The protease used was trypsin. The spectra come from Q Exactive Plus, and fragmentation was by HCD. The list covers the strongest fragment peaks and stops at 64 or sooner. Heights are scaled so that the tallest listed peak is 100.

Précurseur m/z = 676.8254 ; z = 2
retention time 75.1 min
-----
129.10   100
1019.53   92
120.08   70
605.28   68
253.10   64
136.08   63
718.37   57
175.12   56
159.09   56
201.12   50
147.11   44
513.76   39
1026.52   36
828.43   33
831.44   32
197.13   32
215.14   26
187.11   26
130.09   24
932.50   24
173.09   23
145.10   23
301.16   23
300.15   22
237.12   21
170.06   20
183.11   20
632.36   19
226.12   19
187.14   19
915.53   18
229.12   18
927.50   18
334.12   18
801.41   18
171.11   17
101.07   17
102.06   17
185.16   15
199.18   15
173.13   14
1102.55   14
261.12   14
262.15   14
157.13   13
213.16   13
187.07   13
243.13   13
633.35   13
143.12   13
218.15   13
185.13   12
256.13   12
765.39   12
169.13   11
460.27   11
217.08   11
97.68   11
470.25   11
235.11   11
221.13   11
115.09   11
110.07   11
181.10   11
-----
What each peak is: y1 (175.12) | y6 (605.28) | y7 (718.37) | y8 (831.44) | y9 (932.50) | y10 (1019.53) | b2 (334.12) | y11-64 (1102.55) | imm(W) (159.09)
Ranking:
- WM[Oxidation]STLLGC[Carbamidomethyl]AAAR: 0.99
Matched intensity: 25% | Precursor neutral mass: 1351.636 Da